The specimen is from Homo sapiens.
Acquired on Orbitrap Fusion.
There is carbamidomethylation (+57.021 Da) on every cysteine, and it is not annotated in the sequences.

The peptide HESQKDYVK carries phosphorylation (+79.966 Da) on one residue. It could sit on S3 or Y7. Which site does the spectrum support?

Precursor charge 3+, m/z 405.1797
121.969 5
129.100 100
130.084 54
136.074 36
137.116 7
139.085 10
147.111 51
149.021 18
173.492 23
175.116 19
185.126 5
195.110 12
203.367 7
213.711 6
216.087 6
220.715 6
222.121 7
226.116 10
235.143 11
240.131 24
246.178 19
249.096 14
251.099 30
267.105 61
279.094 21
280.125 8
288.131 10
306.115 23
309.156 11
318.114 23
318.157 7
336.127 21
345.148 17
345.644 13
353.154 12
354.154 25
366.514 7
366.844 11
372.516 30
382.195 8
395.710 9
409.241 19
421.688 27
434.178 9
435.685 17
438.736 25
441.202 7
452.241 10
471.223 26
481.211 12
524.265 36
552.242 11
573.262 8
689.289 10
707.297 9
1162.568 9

The modification is placed on S3, which gives HES[Phospho]QKDYVK. y3 at 409.241 and y4 at 524.265 can be explained by S3 but not by Y7.

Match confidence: 0.99
Peaks accounted for: y1 = 147.11 | y2 = 246.18 | y3 = 409.24 | y4 = 524.27 | b2 = 267.11 | y1-H2O = 129.10 | y1-NH3 = 130.08 | y6-NH3++ = 382.20 | b2-H2O = 249.10 | b3-H3PO4 = 336.13 | b6-H3PO4 = 707.30 | b6-H3PO4++ = 354.15 | b7-H3PO4++ = 435.69 | precursor-H3PO4+++ = 372.52 | Imm-Y = 136.07